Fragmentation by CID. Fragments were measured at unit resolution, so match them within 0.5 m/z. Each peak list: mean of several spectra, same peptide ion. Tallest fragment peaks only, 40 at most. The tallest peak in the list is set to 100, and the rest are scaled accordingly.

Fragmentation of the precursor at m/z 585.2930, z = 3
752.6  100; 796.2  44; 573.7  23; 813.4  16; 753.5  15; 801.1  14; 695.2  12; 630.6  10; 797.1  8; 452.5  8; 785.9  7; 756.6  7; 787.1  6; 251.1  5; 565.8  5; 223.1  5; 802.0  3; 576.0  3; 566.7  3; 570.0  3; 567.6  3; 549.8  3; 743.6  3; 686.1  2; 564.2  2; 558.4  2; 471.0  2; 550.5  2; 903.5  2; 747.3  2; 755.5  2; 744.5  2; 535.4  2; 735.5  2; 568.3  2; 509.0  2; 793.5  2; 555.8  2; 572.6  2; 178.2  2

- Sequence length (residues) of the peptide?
  Residues: 15.

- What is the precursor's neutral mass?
  Applying (m/z − 1.00728) × 3 yields 1752.857 Da.

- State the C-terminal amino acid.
  Lysine [K].

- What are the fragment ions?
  {"903.5": "y8", "452.5": "y8++", "565.8": "y10++ +NL", "630.6": "y11++ +E", "752.6": "y13++ +DE", "796.2": "y14++ +S", "251.1": "b2 +YS", "223.1": "a2", "695.2": "y12++ or b12++"}

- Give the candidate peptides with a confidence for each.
  #1 YSDEENLPEKLAAFK (confidence 0.99)

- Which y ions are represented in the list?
  y8, y10, y11, y13 and y14.

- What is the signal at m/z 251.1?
  The peak at m/z 251.1 is assigned to b2, which represents the first 2 residues (YS), charge 1+.

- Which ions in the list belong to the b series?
  b2.